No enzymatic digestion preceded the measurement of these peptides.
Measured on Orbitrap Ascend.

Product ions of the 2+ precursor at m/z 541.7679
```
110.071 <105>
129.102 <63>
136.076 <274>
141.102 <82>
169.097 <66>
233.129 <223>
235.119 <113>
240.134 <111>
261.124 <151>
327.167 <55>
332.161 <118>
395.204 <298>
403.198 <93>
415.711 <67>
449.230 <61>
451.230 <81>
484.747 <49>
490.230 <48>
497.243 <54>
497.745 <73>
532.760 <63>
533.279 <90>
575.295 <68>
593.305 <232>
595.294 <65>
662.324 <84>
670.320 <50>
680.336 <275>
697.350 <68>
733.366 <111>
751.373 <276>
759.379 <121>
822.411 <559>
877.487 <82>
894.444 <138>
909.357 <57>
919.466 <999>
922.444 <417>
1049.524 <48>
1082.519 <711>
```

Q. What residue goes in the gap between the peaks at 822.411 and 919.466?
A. They sit 97.055 apart, and that matches proline (P) (residue mass 97.053).

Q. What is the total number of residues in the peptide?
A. Its length is 11 residues.

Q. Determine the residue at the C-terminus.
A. Alanine, written A.

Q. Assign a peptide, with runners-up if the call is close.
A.
#1 YPAASPTPHAA, secure, 99%

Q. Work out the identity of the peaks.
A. 110.071 [imm. H] | 136.076 [imm. Y] | 141.102 [internal PA-CO] | 169.097 [internal PA] | 233.129 [a2] | 235.119 [internal PH] | 240.134 [internal PAA] | 261.124 [b2] | 327.167 [internal PAAS] | 332.161 [b3] | 395.204 [y4] | 403.198 [b4] | 451.230 [y10-H2O 2+] | 490.230 [b5] | 497.243 [b10 2+] | 532.760 [precursor-H2O 2+] | 575.295 [y6-H2O] | 593.305 [y6] | 662.324 [y7-H2O] | 670.320 [b7-H2O] | 680.336 [y7] | 733.366 [y8-H2O] | 751.373 [y8] | 822.411 [y9] | 894.444 [a9] | 919.466 [y10] | 922.444 [b9]

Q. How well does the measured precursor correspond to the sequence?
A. Theoretical m/z = 541.7669, thus error = +1.8 ppm.

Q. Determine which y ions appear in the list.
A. y4, y6, y7, y8, y9 and y10.

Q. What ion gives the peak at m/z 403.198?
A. m/z 403.198 is b4: the first 4 residues (YPAA), charge 1+.

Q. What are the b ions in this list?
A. b2, b3, b4, b5, b9 and b10.